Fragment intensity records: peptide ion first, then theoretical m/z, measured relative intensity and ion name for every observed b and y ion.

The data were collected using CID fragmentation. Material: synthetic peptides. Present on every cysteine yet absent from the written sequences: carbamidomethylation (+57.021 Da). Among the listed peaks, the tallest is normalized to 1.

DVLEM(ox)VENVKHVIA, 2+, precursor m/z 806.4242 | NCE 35
328.187 [0.04] = b3
390.740 [0.02] = y7²⁺
439.266 [0.05] = y4
457.229 [0.05] = b4
567.361 [0.12] = y5
578.313 [0.05] = y10²⁺
604.265 [0.08] = b5
642.834 [0.04] = y11²⁺
655.824 [0.20] = b11²⁺
666.430 [0.03] = y6
699.376 [0.15] = y12²⁺
703.333 [0.09] = b6
705.358 [1.00] = b12²⁺
748.911 [0.08] = y13²⁺
761.900 [0.35] = b13²⁺
780.473 [0.06] = y7
832.376 [0.07] = b7
909.515 [0.08] = y8
946.419 [0.04] = b8
1008.584 [0.05] = y9
1045.487 [0.22] = b9
1155.619 [0.05] = y10
1284.662 [0.02] = y11
1409.709 [0.01] = b12

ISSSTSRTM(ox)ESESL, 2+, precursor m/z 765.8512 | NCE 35
219.134 [0.04] = y2
348.177 [0.04] = y3
375.187 [0.01] = b4
435.209 [0.07] = y4
476.235 [0.03] = b5
528.237 [0.02] = y9²⁺
548.751 [0.06] = b10²⁺
563.267 [0.01] = b6
564.251 [0.09] = y5
578.761 [0.04] = y10²⁺
592.267 [0.10] = b11²⁺
622.277 [0.03] = y11²⁺
656.788 [1.00] = b12²⁺
665.793 [0.14] = y12²⁺
700.304 [0.67] = b13²⁺
709.309 [0.27] = y13²⁺
711.287 [0.11] = y6
719.368 [0.22] = b7
812.334 [0.11] = y7
820.416 [0.11] = b8
967.451 [0.20] = b9
968.435 [0.21] = y8
1055.467 [0.17] = y9
1096.494 [0.37] = b10
1156.515 [0.15] = y10
1183.526 [0.20] = b11
1243.547 [0.06] = y11
1312.568 [0.22] = b12
1330.579 [0.06] = y12
1417.611 [0.02] = y13

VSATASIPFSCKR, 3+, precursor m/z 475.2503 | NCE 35
187.108 [0.15] = b2
359.193 [0.03] = b4
397.703 [0.06] = y6²⁺
430.230 [0.03] = b5
454.245 [0.04] = y7²⁺
463.245 [0.16] = y3
497.761 [0.12] = y8²⁺
517.262 [0.02] = b6
533.279 [0.17] = y9²⁺
583.803 [0.27] = y10²⁺
619.322 [1.00] = y11²⁺
662.838 [0.79] = y12²⁺
794.398 [0.04] = y6

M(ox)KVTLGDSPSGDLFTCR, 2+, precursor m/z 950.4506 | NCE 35
276.138 [0.03] = b2
335.150 [0.03] = y2
375.206 [0.11] = b3
424.713 [0.03] = b8²⁺
436.197 [0.10] = y3
473.239 [0.01] = b9²⁺
476.254 [0.04] = b4
478.219 [0.01] = y8²⁺
526.745 [0.05] = y9²⁺
545.266 [0.03] = b11²⁺
570.261 [0.03] = y10²⁺
583.266 [0.11] = y4
589.338 [0.15] = b5
627.775 [0.03] = y11²⁺
646.359 [0.07] = b6
656.285 [0.04] = y12²⁺
659.321 [0.03] = b13²⁺
696.350 [0.42] = y5
712.827 [0.08] = y13²⁺
732.856 [0.05] = b14²⁺
761.386 [0.41] = b7
763.351 [0.05] = y14²⁺
811.377 [0.10] = y6
812.885 [0.05] = y15²⁺
848.418 [0.21] = b8
863.395 [0.10] = b16²⁺
868.398 [0.16] = y7
876.933 [0.11] = y16²⁺
1032.503 [0.07] = b10
1052.483 [0.55] = y9
1089.525 [0.04] = b11
1139.515 [1.00] = y10
1204.551 [0.25] = b12
1254.542 [0.21] = y11
1311.563 [0.81] = y12
1317.635 [0.07] = b13
1424.647 [0.23] = y13
1464.704 [0.07] = b14
1525.695 [0.49] = y14
1624.764 [0.19] = y15
1725.782 [0.04] = b16
1752.859 [0.05] = y16

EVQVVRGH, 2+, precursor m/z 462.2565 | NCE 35
156.077 [0.75] = y1
229.118 [0.17] = b2
348.201 [1.00] = y6²⁺
357.177 [0.17] = b3
397.735 [0.33] = y7²⁺
456.245 [0.42] = b4
567.336 [0.25] = y5
695.395 [0.75] = y6
768.436 [0.75] = b7

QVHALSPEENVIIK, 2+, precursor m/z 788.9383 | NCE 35
260.197 [0.03] = y2
365.193 [0.07] = b3
373.281 [0.05] = y3
436.230 [0.10] = b4
549.314 [0.23] = b5
586.392 [0.07] = y5
602.801 [0.08] = b11²⁺
636.346 [0.22] = b6
659.344 [0.07] = b12²⁺
675.375 [0.97] = y12²⁺
715.435 [0.08] = y6
724.909 [0.03] = y13²⁺
844.477 [0.03] = y7
941.530 [0.75] = y8
991.484 [0.02] = b9
1028.562 [1.00] = y9
1141.646 [0.40] = y10
1204.596 [0.05] = b11
1212.683 [0.28] = y11
1317.680 [0.07] = b12
1349.742 [0.08] = y12
1430.764 [0.03] = b13

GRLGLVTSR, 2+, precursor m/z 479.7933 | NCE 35
175.119 [0.29] = y1
214.130 [0.22] = b2
262.151 [0.07] = y2
327.214 [0.06] = b3
349.221 [0.04] = b7²⁺
363.199 [0.33] = y3
373.232 [0.01] = y7²⁺
384.235 [0.07] = b4
392.737 [0.03] = b8²⁺
451.283 [0.20] = y8²⁺
462.267 [0.93] = y4
497.319 [0.16] = b5
575.351 [0.19] = y5
596.388 [0.57] = b6
632.373 [0.86] = y6
697.436 [0.28] = b7
745.457 [1.00] = y7
784.468 [0.31] = b8

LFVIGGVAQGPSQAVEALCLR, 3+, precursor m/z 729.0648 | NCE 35
261.160 [0.14] = b2
281.163 [0.03] = y4²⁺
288.203 [0.11] = y2
316.681 [0.03] = y5²⁺
360.228 [0.19] = b3
381.202 [0.08] = y6²⁺
430.737 [0.11] = y7²⁺
448.234 [0.84] = y3
466.255 [0.11] = y8²⁺
473.312 [0.19] = b4
530.334 [0.14] = b5
561.318 [0.68] = y4
573.800 [0.14] = y10²⁺
587.355 [0.32] = b6
622.327 [0.35] = y11²⁺
632.355 [0.57] = y5
650.838 [0.35] = y12²⁺
686.424 [0.78] = b7
714.867 [0.73] = y13²⁺
750.385 [0.38] = y14²⁺
757.461 [0.27] = b8
761.397 [1.00] = y6
799.920 [0.14] = y15²⁺
828.430 [0.16] = y16²⁺
856.941 [0.27] = y17²⁺
860.466 [0.41] = y7
885.519 [0.41] = b9
913.483 [0.27] = y18²⁺
931.503 [0.41] = y8
942.541 [0.22] = b10
963.017 [0.30] = y19²⁺
1036.552 [0.11] = y20²⁺
1039.594 [0.08] = b11
1059.562 [0.05] = y9
1126.625 [0.11] = b12
1243.646 [0.03] = y11
1254.684 [0.11] = b13
1325.721 [0.14] = b14